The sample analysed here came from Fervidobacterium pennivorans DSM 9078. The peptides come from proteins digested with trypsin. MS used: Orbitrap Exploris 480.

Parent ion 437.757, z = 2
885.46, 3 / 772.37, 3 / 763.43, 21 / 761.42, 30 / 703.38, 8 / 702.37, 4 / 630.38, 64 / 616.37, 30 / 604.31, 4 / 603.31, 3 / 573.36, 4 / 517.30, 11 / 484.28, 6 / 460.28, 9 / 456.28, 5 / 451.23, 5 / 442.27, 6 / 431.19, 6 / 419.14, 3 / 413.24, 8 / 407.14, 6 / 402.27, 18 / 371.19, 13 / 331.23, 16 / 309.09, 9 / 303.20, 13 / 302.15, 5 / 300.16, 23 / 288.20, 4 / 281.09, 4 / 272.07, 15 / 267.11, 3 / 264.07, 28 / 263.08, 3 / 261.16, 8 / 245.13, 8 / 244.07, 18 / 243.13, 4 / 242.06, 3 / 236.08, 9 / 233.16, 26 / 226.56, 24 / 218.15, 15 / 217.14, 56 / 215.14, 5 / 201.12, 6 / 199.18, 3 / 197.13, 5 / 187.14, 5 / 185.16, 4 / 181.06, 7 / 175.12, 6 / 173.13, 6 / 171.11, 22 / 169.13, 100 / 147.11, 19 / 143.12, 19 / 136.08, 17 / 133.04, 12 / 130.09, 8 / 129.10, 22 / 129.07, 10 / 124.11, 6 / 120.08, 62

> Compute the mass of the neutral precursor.
The value is 873.499 Da, the product of (m/z − 1.00728) and 2.

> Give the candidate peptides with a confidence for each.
{"LMGIELAK": "99%"}

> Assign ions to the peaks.
147.11,y1
218.15,y2
331.23,y3
460.28,y4
573.36,y5
630.38,y6
761.42,y7
245.13,b2
302.15,b3
129.10,y1-H2O
130.09,y1-NH3
201.12,y2-NH3
442.27,y4-H2O
217.14,a2
300.16,internal GIE
413.24,internal GIEL
431.19,internal MGIE

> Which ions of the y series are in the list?
y1, y2, y3, y4, y5, y6 and y7.